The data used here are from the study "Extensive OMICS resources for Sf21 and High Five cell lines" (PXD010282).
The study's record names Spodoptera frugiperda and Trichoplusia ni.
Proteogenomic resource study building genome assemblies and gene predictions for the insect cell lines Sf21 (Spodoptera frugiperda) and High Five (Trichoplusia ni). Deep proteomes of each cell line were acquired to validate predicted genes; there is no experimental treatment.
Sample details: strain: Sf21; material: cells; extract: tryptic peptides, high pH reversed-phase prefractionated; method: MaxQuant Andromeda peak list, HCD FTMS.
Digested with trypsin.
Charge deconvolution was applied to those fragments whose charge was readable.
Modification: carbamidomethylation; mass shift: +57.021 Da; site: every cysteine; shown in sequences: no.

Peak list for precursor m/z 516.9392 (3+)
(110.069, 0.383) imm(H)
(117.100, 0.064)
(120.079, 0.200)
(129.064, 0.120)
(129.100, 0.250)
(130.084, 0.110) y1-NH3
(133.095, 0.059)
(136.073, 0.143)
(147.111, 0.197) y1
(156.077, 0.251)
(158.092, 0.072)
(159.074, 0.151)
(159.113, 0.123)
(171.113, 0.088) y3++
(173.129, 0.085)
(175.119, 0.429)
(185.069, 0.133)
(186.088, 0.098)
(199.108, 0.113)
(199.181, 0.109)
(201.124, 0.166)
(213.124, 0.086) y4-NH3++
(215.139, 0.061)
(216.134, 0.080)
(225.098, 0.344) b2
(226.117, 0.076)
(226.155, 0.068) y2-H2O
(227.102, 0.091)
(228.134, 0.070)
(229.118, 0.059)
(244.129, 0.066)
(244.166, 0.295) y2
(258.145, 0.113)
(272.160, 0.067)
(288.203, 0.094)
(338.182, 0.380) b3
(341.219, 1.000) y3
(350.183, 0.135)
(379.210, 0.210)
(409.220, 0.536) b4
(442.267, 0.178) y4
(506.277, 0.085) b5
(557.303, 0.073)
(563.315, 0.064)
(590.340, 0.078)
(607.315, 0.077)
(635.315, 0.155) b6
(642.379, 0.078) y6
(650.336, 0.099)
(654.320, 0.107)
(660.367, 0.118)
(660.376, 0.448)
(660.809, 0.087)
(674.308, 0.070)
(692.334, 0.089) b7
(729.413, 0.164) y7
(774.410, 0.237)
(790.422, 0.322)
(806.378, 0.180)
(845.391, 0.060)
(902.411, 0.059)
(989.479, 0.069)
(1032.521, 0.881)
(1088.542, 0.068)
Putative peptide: SHLAPEGQSSITPPK, near certain
PTMs: none | Monoisotopic mass: 1547.7944 Da | Error: +0.9 ppm | Matched intensity: 38% | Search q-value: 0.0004